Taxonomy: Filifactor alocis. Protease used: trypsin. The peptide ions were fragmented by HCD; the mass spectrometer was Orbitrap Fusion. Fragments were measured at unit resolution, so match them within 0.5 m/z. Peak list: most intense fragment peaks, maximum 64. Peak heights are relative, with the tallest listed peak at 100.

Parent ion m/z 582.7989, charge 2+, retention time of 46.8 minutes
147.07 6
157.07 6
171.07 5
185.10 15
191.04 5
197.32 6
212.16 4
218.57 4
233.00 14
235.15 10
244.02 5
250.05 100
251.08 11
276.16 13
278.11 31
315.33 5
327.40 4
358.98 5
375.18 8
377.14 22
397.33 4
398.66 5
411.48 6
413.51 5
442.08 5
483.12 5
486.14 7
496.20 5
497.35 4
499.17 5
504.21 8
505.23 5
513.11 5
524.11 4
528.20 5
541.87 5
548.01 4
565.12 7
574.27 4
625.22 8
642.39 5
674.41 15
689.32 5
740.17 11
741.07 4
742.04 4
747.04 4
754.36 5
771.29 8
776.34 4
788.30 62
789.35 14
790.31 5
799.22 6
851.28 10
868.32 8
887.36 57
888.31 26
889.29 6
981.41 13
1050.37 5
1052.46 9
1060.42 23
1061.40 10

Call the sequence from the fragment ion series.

Since the precursor at m/z 582.7989 has charge 2+, its neutral mass is 1163.583 Da.

y series, C-terminal end first, starting from the mass of water plus a proton (19.018):
y1 147.07: +128.05 = K/Q
y2 276.16: +129.09 = E
y3 375.18: +99.02 = V
y4 504.21: +129.03 = E
y6 674.41: +170.20 = a gap that may be A + V, or G + L/I (this step gives no order)
y7 788.30: +113.89 = N
y8 887.36: +99.06 = V
What remains between the final y ion and the whole peptide (MH+)? 277.23 = a gap that may be N + Y (this step gives no order)

b series | from N-terminus | start H+ (1.007):
b2 278.11: +277.10 = a gap that may be N + Y (this step gives no order)
b3 377.14: +99.03 = V
b ion 790.31: +413.17 = a gap, not read here
Final b -> MH+ less water: 356.27 = a gap, not read here

These singly charged ions give only part of the sequence: [gap 277.10]VN[gap 170.20]EVE(K/Q).

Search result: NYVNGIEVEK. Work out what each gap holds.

277.10 = NY (calculated 277.106)
170.20 = GI (calculated 170.106)
Peptide mass: 1163.582 Da (calculated).

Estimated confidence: 0.99
Marked peaks: 147.07 is y1+ | 276.16 is y2+ | 375.18 is y3+ | 504.21 is y4+ | 674.41 is y6+ | 788.30 is y7+ | 887.36 is y8+ | 278.11 is b2+ | 377.14 is b3+ | 790.31 is b7+ | 486.14 is y4-H2O+ | 771.29 is y7-NH3+ | 250.05 is a2+ | 789.35 is y7+ iso1 | 888.31 is y8+ iso1